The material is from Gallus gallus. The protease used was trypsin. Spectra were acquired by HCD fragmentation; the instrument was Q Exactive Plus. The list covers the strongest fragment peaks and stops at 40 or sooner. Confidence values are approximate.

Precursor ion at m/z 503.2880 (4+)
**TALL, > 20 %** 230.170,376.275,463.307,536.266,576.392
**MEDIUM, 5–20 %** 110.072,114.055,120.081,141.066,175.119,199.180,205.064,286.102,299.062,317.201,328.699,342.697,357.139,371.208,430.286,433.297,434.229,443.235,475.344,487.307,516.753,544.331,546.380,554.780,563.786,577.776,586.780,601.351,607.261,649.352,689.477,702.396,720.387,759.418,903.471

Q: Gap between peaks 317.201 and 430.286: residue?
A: The match is leucine or isoleucine (L/I): gap 113.085, residue mass 113.084.

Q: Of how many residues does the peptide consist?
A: 17 residues in total.

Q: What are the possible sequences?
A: (+229.16)-SLGGGTGSGM(+15.99)GTLLISK(+229.16)
How sure: 99%

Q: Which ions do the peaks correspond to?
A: 205.064 [int(GM(+15.99))], 230.170 [tag ion], 317.201 [b1], 376.275 [y1], 430.286 [b2], 463.307 [y2], 487.307 [b3], 544.331 [b4], 576.392 [y3], 601.351 [b5], 689.477 [y4], 702.396 [b6], 759.418 [b7], 903.471 [b9]

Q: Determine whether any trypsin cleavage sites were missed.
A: None present.